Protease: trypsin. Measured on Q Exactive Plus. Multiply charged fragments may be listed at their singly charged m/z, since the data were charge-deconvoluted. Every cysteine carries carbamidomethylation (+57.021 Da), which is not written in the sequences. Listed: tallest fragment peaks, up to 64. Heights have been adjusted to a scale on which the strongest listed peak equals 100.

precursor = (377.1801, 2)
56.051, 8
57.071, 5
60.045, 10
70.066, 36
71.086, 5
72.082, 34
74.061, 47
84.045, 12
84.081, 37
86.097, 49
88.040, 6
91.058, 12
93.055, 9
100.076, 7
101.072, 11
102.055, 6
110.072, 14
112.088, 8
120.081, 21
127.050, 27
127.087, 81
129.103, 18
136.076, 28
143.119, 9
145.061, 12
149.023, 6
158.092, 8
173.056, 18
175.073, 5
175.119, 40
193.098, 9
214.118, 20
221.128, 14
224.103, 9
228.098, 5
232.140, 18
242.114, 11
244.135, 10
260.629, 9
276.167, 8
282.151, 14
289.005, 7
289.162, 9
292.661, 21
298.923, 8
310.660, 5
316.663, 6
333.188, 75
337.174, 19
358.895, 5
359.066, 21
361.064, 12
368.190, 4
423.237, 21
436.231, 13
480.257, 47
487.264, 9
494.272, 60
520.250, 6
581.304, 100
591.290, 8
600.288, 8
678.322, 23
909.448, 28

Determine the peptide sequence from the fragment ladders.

A precursor at m/z 377.1801 with charge 2+ means a neutral mass of 752.346 Da.

y ladder as read from the C-terminus, with water plus a proton (19.018) as the base:
y1 175.119: +156.101 = R
y2 232.140: +57.021 = G
y3 333.188: +101.048 = T
y4 480.257: +147.069 = F
y5 581.304: +101.047 = T
From the last y ion to the whole peptide (MH+): 172.05 = perhaps D + G (order unknown)

Combined: <gap 172.05>TFTGR. These steps give only the mass of each gap.

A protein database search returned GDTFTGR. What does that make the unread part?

Gap 172.05 -> GD (172.048)
Its calculated mass is 752.345 Da, and the precursor gives 752.346.

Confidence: fairly confident, 95%
Interpreted peaks: 175.119 = y1 | 232.140 = y2 | 333.188 = y3 | 480.257 = y4 | 581.304 = y5 | 173.056 = b2 | 158.092 = y1-NH3 | 282.151 = y5-H2O²⁺ | 678.322 = y6-H2O | 145.061 = a2 | 74.061 = immonium T | 88.040 = immonium D | 112.088 = immonium R-NH3 | 120.081 = immonium F